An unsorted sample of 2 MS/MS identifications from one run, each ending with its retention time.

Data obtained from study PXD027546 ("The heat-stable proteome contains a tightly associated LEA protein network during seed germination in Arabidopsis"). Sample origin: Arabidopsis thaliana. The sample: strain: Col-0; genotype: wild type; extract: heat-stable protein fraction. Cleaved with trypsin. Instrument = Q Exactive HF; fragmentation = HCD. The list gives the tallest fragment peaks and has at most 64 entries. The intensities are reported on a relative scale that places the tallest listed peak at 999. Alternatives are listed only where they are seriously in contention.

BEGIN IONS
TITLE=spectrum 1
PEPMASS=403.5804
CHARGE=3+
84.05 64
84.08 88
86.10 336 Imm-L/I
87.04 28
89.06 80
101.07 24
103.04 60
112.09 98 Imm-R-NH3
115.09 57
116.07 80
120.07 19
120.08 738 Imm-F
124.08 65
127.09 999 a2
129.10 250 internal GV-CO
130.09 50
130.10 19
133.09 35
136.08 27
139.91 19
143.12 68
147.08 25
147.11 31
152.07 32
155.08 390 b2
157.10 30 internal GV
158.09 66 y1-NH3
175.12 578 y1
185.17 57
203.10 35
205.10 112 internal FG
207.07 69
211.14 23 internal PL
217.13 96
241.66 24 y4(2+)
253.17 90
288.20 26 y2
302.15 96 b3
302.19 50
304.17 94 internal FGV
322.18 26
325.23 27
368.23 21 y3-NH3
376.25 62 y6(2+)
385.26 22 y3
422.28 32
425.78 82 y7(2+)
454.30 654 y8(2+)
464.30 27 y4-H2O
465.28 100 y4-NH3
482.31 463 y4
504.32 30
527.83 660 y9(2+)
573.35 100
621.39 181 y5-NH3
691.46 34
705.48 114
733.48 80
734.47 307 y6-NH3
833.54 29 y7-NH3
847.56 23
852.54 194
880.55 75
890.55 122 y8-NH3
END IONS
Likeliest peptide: GPFGVIRPPLR
Confidence: 99%
Eluted at 47.7 min

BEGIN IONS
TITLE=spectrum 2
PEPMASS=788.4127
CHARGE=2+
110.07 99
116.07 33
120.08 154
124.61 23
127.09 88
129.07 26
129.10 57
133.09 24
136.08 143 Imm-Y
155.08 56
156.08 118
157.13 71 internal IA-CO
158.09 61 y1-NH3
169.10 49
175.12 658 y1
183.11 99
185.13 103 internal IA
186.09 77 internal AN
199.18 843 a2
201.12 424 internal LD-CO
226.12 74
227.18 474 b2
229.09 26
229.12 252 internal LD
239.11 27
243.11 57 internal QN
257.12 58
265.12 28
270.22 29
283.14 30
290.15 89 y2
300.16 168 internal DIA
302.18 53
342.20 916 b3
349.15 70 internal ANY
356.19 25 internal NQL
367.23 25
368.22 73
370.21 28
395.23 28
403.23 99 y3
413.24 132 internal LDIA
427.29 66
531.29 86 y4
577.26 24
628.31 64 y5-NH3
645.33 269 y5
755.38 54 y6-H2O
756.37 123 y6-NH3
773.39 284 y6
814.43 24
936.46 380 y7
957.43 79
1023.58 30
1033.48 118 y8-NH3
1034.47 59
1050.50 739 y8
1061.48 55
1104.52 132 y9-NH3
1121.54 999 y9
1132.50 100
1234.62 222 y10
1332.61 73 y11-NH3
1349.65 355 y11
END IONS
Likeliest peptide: LLDIANYQNQLDR
Confidence: 99%
Eluted at 57.6 min